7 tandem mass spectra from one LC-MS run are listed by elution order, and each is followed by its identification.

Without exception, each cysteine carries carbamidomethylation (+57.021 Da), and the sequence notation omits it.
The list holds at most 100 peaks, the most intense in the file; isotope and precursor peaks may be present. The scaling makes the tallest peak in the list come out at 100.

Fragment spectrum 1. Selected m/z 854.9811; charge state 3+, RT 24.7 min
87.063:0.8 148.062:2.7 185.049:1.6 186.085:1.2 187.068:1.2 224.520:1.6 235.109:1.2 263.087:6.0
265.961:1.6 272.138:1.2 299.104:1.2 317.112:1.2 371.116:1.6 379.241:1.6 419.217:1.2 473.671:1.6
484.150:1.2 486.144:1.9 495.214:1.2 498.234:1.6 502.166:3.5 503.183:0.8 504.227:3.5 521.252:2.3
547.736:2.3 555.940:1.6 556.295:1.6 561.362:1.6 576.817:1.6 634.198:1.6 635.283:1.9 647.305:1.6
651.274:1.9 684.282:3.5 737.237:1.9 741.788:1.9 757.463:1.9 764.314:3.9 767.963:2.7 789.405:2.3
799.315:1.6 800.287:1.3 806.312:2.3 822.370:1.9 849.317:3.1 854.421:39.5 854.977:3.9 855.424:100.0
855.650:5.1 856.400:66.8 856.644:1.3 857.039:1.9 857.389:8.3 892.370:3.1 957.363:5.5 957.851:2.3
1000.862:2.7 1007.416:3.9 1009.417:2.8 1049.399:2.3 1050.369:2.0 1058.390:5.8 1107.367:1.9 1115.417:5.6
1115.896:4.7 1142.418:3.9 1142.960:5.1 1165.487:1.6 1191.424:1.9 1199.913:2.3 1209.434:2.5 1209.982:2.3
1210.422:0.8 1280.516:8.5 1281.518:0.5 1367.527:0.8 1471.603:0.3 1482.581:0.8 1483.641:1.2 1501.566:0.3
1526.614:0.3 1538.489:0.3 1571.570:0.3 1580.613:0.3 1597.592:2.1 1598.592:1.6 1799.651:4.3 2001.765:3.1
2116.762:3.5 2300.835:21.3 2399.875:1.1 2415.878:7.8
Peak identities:
y1: 148.06
y2: 263.09
b2: 272.14
b4: 498.23
b5: 635.28
b9: 1007.42
b10++: 547.74
b11: 1165.49
b12: 1280.52
b13: 1367.53
b13++: 684.28
b14: 1482.58
b14++: 741.79
b15: 1597.59
b15++: 799.32
b17: 1799.65
b18++: 957.36
b19++: 1000.86
b20++: 1058.39
b21++: 1115.42
b22: 2300.84
b23: 2415.88
y15-H2O: 1538.49
b9-H2O++: 495.21
b20-H2O++: 1049.40
b22-NH3++: 1142.42
b23-NH3++: 1199.91
parent-NH3+++: 849.32
parent+++: 854.98
int SDN: 317.11
b12 iso1: 1281.52
b15 iso1: 1598.59
Best candidate: DRPEHEGADSADSDDSDNSDNADE
Confidence: confident

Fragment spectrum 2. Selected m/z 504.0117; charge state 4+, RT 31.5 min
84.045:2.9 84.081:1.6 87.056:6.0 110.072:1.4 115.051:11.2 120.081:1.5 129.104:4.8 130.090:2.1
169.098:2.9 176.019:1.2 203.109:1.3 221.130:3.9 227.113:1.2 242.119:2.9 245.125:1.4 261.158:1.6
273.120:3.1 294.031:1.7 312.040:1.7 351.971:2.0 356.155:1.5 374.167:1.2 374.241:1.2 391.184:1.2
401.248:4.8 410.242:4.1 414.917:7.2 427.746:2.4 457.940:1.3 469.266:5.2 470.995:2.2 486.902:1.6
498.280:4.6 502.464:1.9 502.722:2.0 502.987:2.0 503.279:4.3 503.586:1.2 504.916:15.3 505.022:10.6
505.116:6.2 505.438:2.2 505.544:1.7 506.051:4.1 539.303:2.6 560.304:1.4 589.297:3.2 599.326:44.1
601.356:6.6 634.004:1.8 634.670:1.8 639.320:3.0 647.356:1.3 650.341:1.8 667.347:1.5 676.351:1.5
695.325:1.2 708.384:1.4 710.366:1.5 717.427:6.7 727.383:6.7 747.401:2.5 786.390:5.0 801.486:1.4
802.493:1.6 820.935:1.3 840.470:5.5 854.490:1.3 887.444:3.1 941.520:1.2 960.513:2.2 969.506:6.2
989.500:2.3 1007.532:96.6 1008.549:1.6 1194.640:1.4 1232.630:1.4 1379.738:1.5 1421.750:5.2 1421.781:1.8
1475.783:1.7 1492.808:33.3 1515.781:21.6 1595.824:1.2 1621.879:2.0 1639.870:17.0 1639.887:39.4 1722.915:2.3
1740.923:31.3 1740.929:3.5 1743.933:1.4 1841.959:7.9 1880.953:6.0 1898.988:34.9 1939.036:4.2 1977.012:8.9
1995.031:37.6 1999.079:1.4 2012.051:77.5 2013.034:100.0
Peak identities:
y2: 261.16
y3: 374.24
y6: 717.43
y7: 854.49
y7++: 427.75
y8: 969.51
y10: 1194.64
y12: 1421.75
y13: 1492.81
y13+++: 498.28
y14: 1639.87
y15: 1740.92
y16: 1841.96
y17: 1898.99
b2: 115.05
b4: 273.12
b5: 374.17
y1-H2O: 129.10
y10-NH3++: 589.30
y11-NH3++: 667.35
y13-NH3: 1475.78
y14-H2O: 1621.88
y15-H2O: 1722.92
y17-H2O: 1880.95
b5-H2O: 356.16
a2: 87.06
a4: 245.13
parent: 2013.03
immonium Q-NH3: 84.05
immonium K-NH3: 84.08
immonium H: 110.07
immonium F: 120.08
Best candidate: GGGTTFAARPQDHSQKLNK
Confidence: confident

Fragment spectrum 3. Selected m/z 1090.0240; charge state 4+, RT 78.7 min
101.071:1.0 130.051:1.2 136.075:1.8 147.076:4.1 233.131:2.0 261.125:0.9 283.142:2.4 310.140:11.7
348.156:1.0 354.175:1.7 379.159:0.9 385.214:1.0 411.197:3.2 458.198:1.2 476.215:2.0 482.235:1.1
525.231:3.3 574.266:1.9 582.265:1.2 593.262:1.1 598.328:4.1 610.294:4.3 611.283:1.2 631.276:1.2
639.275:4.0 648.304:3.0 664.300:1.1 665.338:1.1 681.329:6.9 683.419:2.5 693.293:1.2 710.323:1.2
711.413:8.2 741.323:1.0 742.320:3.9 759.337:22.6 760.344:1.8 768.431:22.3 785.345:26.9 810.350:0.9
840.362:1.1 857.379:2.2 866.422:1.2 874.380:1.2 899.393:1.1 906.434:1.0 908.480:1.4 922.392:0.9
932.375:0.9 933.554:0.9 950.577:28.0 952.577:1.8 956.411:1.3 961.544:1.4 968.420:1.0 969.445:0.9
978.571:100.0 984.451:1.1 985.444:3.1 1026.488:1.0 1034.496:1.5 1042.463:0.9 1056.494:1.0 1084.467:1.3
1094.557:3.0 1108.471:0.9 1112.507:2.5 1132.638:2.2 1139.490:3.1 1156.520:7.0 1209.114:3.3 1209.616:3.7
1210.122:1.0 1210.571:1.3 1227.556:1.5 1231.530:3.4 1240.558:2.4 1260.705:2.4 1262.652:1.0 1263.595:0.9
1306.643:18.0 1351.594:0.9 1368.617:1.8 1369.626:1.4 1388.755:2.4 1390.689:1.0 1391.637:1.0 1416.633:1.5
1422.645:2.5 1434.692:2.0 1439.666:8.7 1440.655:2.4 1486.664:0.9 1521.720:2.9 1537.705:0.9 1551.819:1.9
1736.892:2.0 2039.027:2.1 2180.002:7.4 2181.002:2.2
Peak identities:
y1: 147.08
y2: 310.14
y4: 525.23
y6: 785.35
y7: 899.39
y8: 956.41
y9: 1084.47
y10: 1231.53
b3: 385.21
b5: 598.33
b6: 711.41
b7: 768.43
b9: 978.57
b11: 1132.64
b12: 1260.71
b13: 1388.76
b14: 1551.82
b16: 1736.89
b23++: 1209.11
y1-NH3: 130.05
b9-NH3: 961.54
b17-H2O++: 908.48
a6: 683.42
a9: 950.58
int PY: 261.13
int PYS: 348.16
int PQQ: 354.18
int YSQ: 379.16
int PGQQ: 411.20
int PYSQ: 476.22
int PGAQQ: 482.24
int PQQNN: 582.27
int PGAQQQ: 610.29
int PYSQY: 639.28
int PQQNNQ: 710.32
immonium Q: 101.07
immonium Y: 136.08
b23++ iso1: 1209.62
b23++ iso2: 1210.12
Best candidate: RVEVNLGPIPGQQYGQPGAQQQAPQQNNQFQGNPYSQYQ
Confidence: confident

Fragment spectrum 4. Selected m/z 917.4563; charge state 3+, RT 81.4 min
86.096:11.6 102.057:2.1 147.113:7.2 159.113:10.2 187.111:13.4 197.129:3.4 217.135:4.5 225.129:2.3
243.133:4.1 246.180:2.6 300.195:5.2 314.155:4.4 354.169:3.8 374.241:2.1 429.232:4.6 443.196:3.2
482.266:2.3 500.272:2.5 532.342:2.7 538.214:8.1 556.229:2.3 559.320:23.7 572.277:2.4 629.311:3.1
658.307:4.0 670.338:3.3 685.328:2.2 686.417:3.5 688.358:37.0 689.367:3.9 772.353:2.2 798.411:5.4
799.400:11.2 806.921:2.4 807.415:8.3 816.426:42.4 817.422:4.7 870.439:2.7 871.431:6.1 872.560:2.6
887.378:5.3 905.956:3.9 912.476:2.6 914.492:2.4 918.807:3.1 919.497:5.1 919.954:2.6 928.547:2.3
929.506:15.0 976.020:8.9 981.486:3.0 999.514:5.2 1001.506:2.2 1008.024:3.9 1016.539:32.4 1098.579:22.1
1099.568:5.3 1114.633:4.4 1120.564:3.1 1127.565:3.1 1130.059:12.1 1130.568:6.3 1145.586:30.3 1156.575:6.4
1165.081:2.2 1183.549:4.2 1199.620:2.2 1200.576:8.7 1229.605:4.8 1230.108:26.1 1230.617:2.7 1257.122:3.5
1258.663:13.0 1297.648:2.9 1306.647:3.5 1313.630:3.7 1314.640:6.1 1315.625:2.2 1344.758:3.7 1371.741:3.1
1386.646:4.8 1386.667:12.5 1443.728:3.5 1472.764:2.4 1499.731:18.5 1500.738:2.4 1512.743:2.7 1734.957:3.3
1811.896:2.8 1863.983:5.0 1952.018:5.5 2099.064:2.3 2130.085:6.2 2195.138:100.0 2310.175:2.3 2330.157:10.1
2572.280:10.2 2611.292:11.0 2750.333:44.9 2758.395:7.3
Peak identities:
y1: 147.11
y2: 246.18
y5: 532.34
y9: 872.56
y13: 1344.76
y16: 1734.96
y17: 1863.98
y18++: 976.02
y20: 2195.14
y21: 2310.18
b2: 225.13
b3: 354.17
b5: 556.23
b8: 887.38
b5-H2O: 538.21
b21-H2O++: 1165.08
a2: 197.13
immonium L/I: 86.10
immonium E: 102.06
Best candidate: [Gln->pyro-Glu]-QLESDPFSEYVQDNDKGAIVKGTVK
Confidence: confident

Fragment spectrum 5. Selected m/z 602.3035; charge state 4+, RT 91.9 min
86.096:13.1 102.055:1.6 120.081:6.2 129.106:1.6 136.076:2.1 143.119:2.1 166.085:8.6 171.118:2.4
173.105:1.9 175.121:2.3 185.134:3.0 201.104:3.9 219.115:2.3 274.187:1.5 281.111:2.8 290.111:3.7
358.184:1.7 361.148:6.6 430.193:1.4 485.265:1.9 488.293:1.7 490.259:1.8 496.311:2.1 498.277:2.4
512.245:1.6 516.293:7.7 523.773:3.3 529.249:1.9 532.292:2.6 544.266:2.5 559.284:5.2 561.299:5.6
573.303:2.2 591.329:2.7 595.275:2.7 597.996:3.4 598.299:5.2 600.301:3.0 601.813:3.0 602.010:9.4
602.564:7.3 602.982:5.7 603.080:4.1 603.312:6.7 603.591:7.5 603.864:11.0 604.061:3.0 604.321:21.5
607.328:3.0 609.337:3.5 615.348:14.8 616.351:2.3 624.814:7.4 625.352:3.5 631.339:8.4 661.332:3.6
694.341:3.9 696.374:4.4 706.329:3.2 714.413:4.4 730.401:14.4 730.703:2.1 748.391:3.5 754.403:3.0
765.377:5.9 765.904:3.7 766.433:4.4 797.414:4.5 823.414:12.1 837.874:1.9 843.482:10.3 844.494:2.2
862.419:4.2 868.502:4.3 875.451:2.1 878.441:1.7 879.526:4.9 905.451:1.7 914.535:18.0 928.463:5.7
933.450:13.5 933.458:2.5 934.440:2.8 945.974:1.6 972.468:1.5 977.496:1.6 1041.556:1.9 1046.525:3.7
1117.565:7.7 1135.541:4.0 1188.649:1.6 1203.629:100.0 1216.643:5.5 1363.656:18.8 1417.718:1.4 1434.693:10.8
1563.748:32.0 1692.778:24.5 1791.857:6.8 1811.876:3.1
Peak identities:
y1: 175.12
y4: 607.33
y9: 1135.54
y10++: 624.81
y11: 1363.66
y12: 1434.69
y13: 1563.75
y14: 1692.78
y15: 1791.86
y16++: 945.97
b2: 219.12
b6: 615.35
b7: 714.41
y7-NH3: 875.45
y14-H2O++: 837.87
b2-H2O: 201.10
b5-H2O: 498.28
int PSLVV: 496.31
int PSLVVE: 625.35
immonium L/I: 86.10
immonium E: 102.06
immonium F: 120.08
b6 iso1: 616.35
Best candidate: FAPSLVVEEADINEGLDRFER
Confidence: confident

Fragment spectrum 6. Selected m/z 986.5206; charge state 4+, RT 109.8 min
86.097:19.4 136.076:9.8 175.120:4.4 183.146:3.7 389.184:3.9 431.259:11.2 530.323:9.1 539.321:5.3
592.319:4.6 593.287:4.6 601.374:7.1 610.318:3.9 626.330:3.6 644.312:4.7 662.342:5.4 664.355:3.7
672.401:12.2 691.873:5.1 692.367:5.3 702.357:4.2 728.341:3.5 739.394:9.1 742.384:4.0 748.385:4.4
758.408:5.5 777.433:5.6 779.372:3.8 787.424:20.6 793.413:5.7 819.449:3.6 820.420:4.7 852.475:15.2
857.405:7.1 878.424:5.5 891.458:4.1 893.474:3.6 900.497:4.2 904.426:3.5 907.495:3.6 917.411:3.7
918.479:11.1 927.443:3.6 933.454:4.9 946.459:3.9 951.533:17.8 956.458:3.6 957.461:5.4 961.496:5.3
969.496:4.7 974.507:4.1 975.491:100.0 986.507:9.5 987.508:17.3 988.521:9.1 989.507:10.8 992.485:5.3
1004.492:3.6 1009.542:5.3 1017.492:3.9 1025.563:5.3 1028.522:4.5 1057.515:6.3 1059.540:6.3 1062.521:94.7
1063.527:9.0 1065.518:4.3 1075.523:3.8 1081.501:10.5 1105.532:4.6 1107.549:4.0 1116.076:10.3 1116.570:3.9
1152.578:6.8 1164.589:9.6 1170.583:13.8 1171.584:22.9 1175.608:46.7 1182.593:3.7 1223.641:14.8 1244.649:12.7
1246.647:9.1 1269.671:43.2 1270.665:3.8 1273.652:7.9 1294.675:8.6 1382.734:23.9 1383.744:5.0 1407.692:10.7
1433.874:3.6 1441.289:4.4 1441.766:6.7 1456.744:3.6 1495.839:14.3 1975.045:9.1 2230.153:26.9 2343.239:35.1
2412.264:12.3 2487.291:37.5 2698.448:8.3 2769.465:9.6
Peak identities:
y4: 431.26
y5: 530.32
y6: 601.37
y7: 672.40
y8: 787.42
y9: 918.48
y10: 975.49
y11: 1062.52
y12: 1175.61
y13: 1246.65
b10: 956.46
b11: 1057.52
b12: 1170.58
b13: 1269.67
b14: 1382.73
b14++: 691.87
b15: 1495.84
b21: 2230.15
b22: 2343.24
b24: 2487.29
b28++: 1441.29
b7-NH3: 644.31
b12-H2O: 1152.58
b13-H2O++: 626.33
b23-H2O: 2412.26
int LSGM: 389.18
int PLALSG: 539.32
immonium L/I: 86.10
immonium Y: 136.08
y11 iso1: 1063.53
b13 iso1: 1270.67
b14 iso1: 1383.74
Best candidate: GYAAANLSHATLVIIDAQKEYLSGPLALSGMDAAVGNIK
Confidence: confident

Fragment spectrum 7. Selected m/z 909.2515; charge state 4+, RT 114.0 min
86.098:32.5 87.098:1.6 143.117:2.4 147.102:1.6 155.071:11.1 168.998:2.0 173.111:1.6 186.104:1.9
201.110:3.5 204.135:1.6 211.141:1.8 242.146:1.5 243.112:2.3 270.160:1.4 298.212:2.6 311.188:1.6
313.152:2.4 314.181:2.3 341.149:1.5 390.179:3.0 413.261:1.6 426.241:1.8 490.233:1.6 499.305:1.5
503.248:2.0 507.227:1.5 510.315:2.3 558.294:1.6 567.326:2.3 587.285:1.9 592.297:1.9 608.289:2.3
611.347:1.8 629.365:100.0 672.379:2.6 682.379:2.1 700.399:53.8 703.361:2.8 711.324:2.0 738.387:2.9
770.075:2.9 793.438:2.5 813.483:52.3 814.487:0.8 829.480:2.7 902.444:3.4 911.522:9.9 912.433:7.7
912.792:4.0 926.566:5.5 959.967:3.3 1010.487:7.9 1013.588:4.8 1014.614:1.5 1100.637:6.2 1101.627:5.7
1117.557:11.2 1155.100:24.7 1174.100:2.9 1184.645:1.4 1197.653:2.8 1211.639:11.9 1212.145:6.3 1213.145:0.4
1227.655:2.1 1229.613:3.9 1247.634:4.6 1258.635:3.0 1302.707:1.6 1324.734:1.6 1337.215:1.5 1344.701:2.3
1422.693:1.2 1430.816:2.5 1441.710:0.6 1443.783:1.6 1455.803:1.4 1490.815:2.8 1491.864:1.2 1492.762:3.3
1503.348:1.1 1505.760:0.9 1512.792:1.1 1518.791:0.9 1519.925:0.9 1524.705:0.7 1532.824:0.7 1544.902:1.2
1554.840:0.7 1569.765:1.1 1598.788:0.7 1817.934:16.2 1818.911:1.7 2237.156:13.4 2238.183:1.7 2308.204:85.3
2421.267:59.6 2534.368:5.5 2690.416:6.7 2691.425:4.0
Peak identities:
y2: 204.14
y7: 629.37
y8: 700.40
y9: 813.48
y10: 926.57
y11: 1013.59
y12: 1100.64
b3: 298.21
b14: 1443.78
b21: 2237.16
b22: 2308.20
b22+++: 770.08
b23: 2421.27
b24: 2534.37
b29++: 1503.35
y7-H2O: 611.35
y8-H2O: 682.38
y24-NH3++: 1211.64
b13-H2O: 1324.73
b15-H2O: 1512.79
b25-NH3++: 1302.71
b26-H2O: 2690.42
int APGS: 313.15
immonium L/I: 86.10
y9 iso1: 814.49
y24-NH3++ iso1: 1212.15
b26-H2O iso1: 2691.43
Best candidate: LAIVGDGLNKVDFTSVHNLNEALLSSLLAPGSALGK
Confidence: probable

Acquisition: The specimen is from Pseudomonas fluorescens. Pseudomonas fluorescens isolates from an apple packhouse that inhibit Listeria on solid media were profiled by whole-cell lysate proteomics to compare secretion system proteins, especially the type VI secretion system, among strains. Four strains were analysed. The sample: material: cells; medium: BHI broth; time: 24 h growth; extract: whole-cell lysate, tryptic digest. The enzyme used for digestion was trypsin. These spectra were measured on TripleTOF 6600.